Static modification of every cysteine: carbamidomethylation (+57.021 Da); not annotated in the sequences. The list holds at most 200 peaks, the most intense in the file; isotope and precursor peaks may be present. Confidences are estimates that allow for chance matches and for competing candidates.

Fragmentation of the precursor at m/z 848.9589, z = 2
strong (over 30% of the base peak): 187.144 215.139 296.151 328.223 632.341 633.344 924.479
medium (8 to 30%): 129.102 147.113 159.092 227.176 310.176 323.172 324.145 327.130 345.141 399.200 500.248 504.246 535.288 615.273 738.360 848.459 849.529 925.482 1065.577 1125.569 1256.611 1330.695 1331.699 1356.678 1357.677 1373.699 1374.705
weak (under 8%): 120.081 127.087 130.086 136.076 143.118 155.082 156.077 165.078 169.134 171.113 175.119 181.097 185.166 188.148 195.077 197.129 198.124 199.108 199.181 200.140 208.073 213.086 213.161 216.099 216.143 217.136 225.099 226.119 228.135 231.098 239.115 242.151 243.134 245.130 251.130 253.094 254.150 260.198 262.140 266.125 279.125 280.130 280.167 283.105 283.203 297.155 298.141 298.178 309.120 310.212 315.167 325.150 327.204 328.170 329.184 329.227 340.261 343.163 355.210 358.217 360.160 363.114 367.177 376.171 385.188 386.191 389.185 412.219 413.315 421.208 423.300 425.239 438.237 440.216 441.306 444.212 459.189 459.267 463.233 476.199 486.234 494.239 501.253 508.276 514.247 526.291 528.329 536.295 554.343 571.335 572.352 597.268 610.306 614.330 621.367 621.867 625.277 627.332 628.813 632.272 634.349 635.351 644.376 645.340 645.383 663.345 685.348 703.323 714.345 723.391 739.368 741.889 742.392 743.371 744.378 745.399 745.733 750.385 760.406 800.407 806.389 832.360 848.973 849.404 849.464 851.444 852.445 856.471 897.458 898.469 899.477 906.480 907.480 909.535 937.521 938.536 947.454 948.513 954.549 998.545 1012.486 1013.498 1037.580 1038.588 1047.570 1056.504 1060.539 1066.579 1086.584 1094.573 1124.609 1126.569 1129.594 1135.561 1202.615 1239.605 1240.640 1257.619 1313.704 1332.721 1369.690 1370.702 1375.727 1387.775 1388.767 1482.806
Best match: TLLLMLDHQPPQYK
P(correct): 0.99
Formula: C78H125N19O21S | Calculated mass: 1695.9018 Da | Precursor error: +0.8 ppm | Intensity explained: 47% | From protein: SWI/SNF-related matrix-associated actin-dependent regulator of chromatin subfamily D member 2 (SMARCD2, Q92925) | Protein's organism: Homo sapiens | Neutral mass: 1695.903 Da
Peak annotations: 632.341 = y5+ | 215.139 = b2+ | 187.144 = a2+ | 328.223 = b3+ | 633.344 = y5+ iso1 | 535.288 = y4+ | 310.176 = y2+ | 147.113 = y1+ | 227.176 = LL internal | 1065.577 = b9+ | 129.102 = y1-H2O+ | 323.172 = QPP internal | 1256.611 = y10+ | 1125.569 = y9+ | 1257.619 = y10+ iso1 | 743.371 = y6-NH3+ | 199.181 = LL-CO internal | 136.076 = imm Y | 486.234 = PPQY internal | 130.086 = y1-NH3+ | 1369.690 = y11+ | 441.306 = b4+ | 897.458 = y7+ | 742.392 = y12++ iso1 | 1126.569 = y9+ iso1 | 1012.486 = y8+ | 421.208 = y3-NH3+ | 1370.702 = y11+ iso1 | 329.227 = b3+ iso1 | 741.889 = y12++ | 937.521 = b8+ | 245.130 = LM internal | 310.212 = b3-H2O+ | 226.119 = QP internal | 216.143 = b2+ iso1 | 744.378 = y6-NH3+ iso1 | 1066.579 = b9+ iso1 | 266.125 = HQ internal | 685.348 = y11++ | 1037.580 = a9+ | 572.352 = b5+ | 536.295 = y4+ iso1 | 188.148 = a2+ iso1 | 760.406 = y6+ | 494.239 = LDHQ internal | 1013.498 = y8+ iso1 | 217.136 = LM-CO internal | 628.813 = y10++ | 197.129 = b2-H2O+ | 438.237 = y3+ | 358.217 = LLM internal | 554.343 = b5-H2O+ | 340.261 = LLL internal | 1047.570 = b9-H2O+ | 634.349 = y5+ iso2 | 389.185 = PQY internal | 1038.588 = a9+ iso1 | 253.094 = DH internal | 225.099 = DH-CO internal | 360.160 = MLD internal | 413.315 = a4+ | 423.300 = b4-H2O+ | 198.124 = QP-CO internal

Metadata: Sample organism: Homo sapiens. Conditions of this sample: clinical group: histologically normal; time: adult; material: monocytes; extract: basic reversed-phase peptide fractionation; method: basic reversed-phase fractionation, LTQ Orbitrap Elite; fraction: 05. Fragmentation mode: HCD.